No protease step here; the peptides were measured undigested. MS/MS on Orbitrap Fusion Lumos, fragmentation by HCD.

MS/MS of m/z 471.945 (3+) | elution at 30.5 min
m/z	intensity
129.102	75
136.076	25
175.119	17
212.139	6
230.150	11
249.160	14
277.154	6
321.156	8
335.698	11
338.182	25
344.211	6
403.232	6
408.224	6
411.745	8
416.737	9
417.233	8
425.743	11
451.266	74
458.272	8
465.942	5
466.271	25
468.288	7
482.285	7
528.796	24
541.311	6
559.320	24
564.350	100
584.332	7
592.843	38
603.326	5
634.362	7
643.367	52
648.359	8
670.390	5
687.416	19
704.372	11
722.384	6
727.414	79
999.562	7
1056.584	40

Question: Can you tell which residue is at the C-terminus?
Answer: Arginine (R).

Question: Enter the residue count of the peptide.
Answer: 12 residues.

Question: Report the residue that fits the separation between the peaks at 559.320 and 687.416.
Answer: Observed difference: 128.096. Matching residue: lysine (K). Residue mass: 128.095.

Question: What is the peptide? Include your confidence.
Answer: KTKGGSKYLIYR
Reliability: 99%

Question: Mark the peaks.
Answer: y1 (175.119), y2 (338.182), y3 (451.266), y4 (564.350), y5 (727.414), y8 (999.562), y9 (1056.584), y9++ (528.796), y10++ (592.843), y11++ (643.367), b2 (230.150), b6 (559.320), b7 (687.416), b7++ (344.211), b8++ (425.743), b9++ (482.285), y2-NH3 (321.156), y10-NH3++ (584.332), y11-H2O++ (634.362), b2-H2O (212.139), b6-H2O (541.311), b7-NH3 (670.390), b7-NH3++ (335.698), b8-H2O++ (416.737), b8-NH3++ (417.233), parent-H2O+++ (465.942), parent-NH3+++ (466.271), int(YL-CO) (249.160), int(YL) (277.154), imm. Y (136.076)

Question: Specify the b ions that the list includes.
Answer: b2, b6, b7, b8 and b9.

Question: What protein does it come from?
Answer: Neutrophil cytosol factor 4 (NCF4, Q15080), residues 46 to 57.